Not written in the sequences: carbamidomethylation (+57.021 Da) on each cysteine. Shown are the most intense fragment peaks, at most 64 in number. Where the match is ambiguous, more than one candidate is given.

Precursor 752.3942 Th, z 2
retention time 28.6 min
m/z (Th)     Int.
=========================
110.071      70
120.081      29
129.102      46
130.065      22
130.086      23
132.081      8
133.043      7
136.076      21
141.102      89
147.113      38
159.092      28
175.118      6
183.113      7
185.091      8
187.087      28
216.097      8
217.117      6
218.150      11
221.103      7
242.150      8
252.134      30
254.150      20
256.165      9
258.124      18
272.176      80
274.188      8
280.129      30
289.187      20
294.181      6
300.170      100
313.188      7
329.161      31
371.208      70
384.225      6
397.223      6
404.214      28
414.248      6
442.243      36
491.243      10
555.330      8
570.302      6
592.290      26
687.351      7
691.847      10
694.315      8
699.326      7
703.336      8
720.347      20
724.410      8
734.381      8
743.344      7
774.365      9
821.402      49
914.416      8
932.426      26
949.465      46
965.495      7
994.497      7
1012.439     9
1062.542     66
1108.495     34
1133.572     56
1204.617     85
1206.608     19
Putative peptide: IWAALQTQTSN[+0.9840]AAK [99%]
Modified residues: deamidation on N11
Chemical formula: C66H106N18O22
Bond coverage: 12 of 13
Protein match: UDP-glucose:glycoprotein glucosyltransferase 1 (UGGT1, Q9NYU2)
Residues: 814-827
Protein's organism: Homo sapiens
Ion assignments: 147.11: y1, 218.15: y2, 289.19: y3, 404.21: y4, 491.24: y5, 592.29: y6, 720.35: y7, 821.40: y8, 949.47: y9, 1062.54: y10, 1133.57: y11, 1204.62: y12, 300.17: b2, 371.21: b3, 442.24: b4, 555.33: b5, 129.10: y1-18, 130.09: y1-17, 932.43: y9-17, 272.18: a2, 414.25: a4, 242.15: internal-LQ, 256.17: internal-AAL, 258.12: internal-WA, 313.19: internal-ALQ, 329.16: internal-WAA, 384.23: internal-AALQ, 159.09: imm W

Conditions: Biological source: Homo sapiens. MS/MS fragmentation: HCD.